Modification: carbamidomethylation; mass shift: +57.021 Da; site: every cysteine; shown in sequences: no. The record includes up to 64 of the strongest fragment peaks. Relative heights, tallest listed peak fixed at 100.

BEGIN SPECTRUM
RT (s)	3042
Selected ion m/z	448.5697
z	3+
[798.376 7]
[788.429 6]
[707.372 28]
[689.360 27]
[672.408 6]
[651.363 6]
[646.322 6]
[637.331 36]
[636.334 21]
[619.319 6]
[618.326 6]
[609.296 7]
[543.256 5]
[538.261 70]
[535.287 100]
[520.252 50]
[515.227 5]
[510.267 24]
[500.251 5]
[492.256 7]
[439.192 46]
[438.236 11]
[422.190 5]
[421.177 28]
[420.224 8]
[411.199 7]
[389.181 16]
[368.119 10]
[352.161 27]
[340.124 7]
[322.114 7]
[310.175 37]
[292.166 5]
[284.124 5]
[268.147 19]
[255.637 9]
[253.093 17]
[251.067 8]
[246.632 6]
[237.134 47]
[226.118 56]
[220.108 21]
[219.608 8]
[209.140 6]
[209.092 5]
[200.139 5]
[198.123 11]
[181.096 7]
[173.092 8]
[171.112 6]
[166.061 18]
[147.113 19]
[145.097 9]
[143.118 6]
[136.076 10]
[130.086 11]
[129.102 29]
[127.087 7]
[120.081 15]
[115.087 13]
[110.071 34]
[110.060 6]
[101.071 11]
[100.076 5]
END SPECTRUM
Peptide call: VHDSVVATPQYK (prob. 99%)
Modifications: none
Chemical formula: C60H94N16O19
Calculated monoisotopic mass: 1342.6881 Da
Error: -0.6 ppm
Backbone bonds with an ion: 10 of 11
Protein's organism: Chlorella vulgaris
Order not shown by the fragments: V1-H2
Interpreted peaks: 101.071 = Q immonium; 110.071 = H immonium; 129.102 = y(1)-H2O; 130.086 = y(1)-NH3; 136.076 = Y immonium; 143.118 = int(VA-CO); 145.097 = int(AT-CO); 147.113 = y(1); 171.112 = int(VA); 173.092 = int(AT); 198.123 = int(PQ-CO); 209.140 = a(2); 226.118 = int(PQ); 237.134 = b(2); 253.093 = int(HD); 268.147 = y(4)++; 292.166 = y(2)-H2O; 310.175 = y(2); 322.114 = int(HDS-H2O); 340.124 = int(HDS); 352.161 = b(3); 389.181 = int(PQY); 411.199 = a(4); 420.224 = y(3)-H2O; 438.236 = y(3); 439.192 = b(4); 510.267 = a(5); 520.252 = b(5)-H2O; 535.287 = y(4); 538.261 = b(5); 618.326 = y(5)-H2O; 619.319 = b(6)-H2O; 636.334 = y(5); 637.331 = b(6); 689.360 = y(6)-H2O; 707.372 = y(6); 788.429 = y(7)-H2O

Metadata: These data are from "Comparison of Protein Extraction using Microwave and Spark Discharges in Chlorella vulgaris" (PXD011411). Source species: Chlorella vulgaris. Conditions of this sample: material: whole cells; treatment: spark discharge; extract: pellet; time: directly processed. Protein digestion was performed with trypsin. Recorded with HCD fragmentation (instrument: Q Exactive).